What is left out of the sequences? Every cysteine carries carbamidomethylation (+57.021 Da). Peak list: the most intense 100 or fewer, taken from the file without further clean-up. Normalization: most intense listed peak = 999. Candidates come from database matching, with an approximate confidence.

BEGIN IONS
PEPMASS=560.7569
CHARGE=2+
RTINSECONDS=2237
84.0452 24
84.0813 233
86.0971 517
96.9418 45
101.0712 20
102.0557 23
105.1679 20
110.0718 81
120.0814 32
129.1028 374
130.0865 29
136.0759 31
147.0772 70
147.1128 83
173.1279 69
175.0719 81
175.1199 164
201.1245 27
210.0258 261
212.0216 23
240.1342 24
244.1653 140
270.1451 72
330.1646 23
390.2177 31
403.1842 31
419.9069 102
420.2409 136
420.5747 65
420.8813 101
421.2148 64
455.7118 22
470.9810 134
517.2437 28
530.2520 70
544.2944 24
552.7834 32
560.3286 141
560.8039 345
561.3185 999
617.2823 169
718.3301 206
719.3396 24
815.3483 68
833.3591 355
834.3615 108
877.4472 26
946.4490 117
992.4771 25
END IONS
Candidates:
#1 SSIDTSSMHR - 0.99
Modifications: none
Formula: C43H73N15O18S
Error: +1.2 ppm
Matched intensity: 39%
Bonds covered: 7 of 9
Organism: Drosophila melanogaster
Observed mass: 1119.499 Da
Ion assignments: immonium L/I at 86.0971 | immonium H at 110.0718 | a(2) at 147.0772 | int(SI-CO) at 173.1279 | b(2) at 175.0719 | y(1) at 175.1199 | int(SI) at 201.1245 | b(3)-H2O at 270.1451 | int(IDT) at 330.1646 | b(4) at 403.1842 | y(9)²⁺ at 517.2437 | y(4) at 530.2520 | y(5) at 617.2823 | y(6) at 718.3301 | y(6) M+1 at 719.3396 | y(7)-H2O at 815.3483 | y(7) at 833.3591 | y(7) M+1 at 834.3615 | y(8) at 946.4490

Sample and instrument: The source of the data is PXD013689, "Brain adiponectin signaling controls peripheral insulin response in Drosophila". The sample is from Drosophila melanogaster. Anti-Myc µMACS immunoprecipitation from whole larval lysate, SDS elution, trypsin digestion, nanoLC-MS/MS on EASY-nLC 1000 with Q Exactive Plus; Mascot/Proline identification, spectral-count quantification with an edgeR negative-binomial test. Sample details: material: whole larvae lysate; extract: anti-Myc immunoprecipitation. Proteolysis was carried out with trypsin.